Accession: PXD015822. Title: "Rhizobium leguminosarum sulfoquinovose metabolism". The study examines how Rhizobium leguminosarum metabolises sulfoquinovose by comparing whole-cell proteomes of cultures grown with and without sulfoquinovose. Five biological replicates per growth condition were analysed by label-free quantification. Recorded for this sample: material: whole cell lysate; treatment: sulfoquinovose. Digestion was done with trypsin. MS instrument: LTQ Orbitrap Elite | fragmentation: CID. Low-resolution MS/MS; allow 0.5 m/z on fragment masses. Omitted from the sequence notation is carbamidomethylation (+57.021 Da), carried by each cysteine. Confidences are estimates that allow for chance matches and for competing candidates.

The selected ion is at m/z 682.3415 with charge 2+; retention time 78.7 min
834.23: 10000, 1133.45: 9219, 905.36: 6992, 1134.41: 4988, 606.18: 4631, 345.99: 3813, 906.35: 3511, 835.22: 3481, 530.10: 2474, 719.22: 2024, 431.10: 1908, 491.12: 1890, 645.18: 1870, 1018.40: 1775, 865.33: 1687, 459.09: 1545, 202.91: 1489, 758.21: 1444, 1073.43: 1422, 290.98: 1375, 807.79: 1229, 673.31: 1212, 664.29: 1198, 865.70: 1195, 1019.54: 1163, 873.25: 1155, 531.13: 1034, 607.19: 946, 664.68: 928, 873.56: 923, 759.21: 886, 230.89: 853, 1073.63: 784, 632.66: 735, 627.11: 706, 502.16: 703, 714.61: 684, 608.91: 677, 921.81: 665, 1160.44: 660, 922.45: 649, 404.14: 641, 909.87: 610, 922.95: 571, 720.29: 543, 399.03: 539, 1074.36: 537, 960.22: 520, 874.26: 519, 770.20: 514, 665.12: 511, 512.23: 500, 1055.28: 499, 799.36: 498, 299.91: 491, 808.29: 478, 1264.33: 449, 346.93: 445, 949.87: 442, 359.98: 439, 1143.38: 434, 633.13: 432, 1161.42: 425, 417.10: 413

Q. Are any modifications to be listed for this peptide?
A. No, nothing to report.

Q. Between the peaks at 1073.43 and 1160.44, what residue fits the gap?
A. The residue matching the gap of 87.01 is serine (S), residue mass 87.03.

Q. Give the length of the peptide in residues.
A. Number of residues: 13.

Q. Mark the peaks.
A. 290.98 is y_3 +SGK, 404.14 is y_4 +L, 491.12 is y_5 +S, 606.18 is y_6 +D, 719.22 is y_7 +L, 359.98 is y_7(2+), 834.23 is y_8 +D, 905.36 is y_9 +A, 1018.40 is y_10 +L, 1133.45 is y_11 +D, 1264.33 is y_12 +M, 632.66 is y_12(2+), 230.89 is b_2 +VM, 345.99 is b_3 +D, 459.09 is b_4 +L, 530.10 is b_5 +A, 645.18 is b_6 +D, 758.21 is b_7 +L, 873.25 is b_8 +D, 960.22 is b_9 +S, 1073.43 is b_10 +L, 1160.44 is b_11 +S, 512.23 is b_5-18, 627.11 is b_6-18, 1055.28 is b_10-18, 1143.38 is b_11-17, 202.91 is a_2, 431.10 is a_4, 502.16 is a_5, 673.31 is p-18(2+), 531.13 is b_5 iso1, 607.19 is y_6 iso1, 720.29 is y_7 iso1, 759.21 is b_7 iso1, 835.22 is y_8 iso1, 906.35 is y_9 iso1, 1019.54 is y_10 iso1, 1134.41 is y_11 iso1, 1161.42 is b_11 iso1

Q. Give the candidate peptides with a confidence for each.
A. VMDLADLDSLSGK
Reliability: very strong, 99%